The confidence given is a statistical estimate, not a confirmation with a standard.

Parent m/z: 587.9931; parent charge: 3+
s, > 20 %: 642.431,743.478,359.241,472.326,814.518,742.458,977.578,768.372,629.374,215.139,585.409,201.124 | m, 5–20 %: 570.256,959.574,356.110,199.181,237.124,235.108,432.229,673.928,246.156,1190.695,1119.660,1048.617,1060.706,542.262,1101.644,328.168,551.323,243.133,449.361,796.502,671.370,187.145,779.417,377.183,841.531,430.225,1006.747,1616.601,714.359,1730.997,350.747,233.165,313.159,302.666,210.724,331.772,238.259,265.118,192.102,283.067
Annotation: 187.145 [LT-28 internal], 215.139 [LT internal], 235.108 [AY internal], 246.156 [y2], 359.241 [y3], 377.183 [AAAY internal], 472.326 [y4], 551.323 [y11-18^2], 585.409 [y5], 642.431 [y6], 714.359 [b7], 743.478 [y7], 768.372 [b8-17], 796.502 [y8-18], 814.518 [y8], 959.574 [y9-18], 977.578 [y9], 1048.617 [y10], 1101.644 [y11-18], 1119.660 [y11], 1190.695 [y12]
Candidate peptides:
- GLTNWAAAYATGLLIAR, 99%
Formula: C81H128N22O22; Theoretical neutral mass: 1760.9574 Da; Precursor mass error: +0.1 ppm; Explained intensity: 61%; Cleavages seen: 11 of 16; Protein's organism: Saccharomyces cerevisiae; Measured neutral mass: 1760.957 Da; Peptide ends: one end was not made by the enzyme

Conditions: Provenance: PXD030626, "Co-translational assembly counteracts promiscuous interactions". Taxon: Saccharomyces cerevisiae. Experimental condition: material: affinity pull-down eluate. Digestion: trypsin. Instrument for these spectra: Orbitrap Fusion Lumos. Note that fragments of known charge are reported as if singly charged.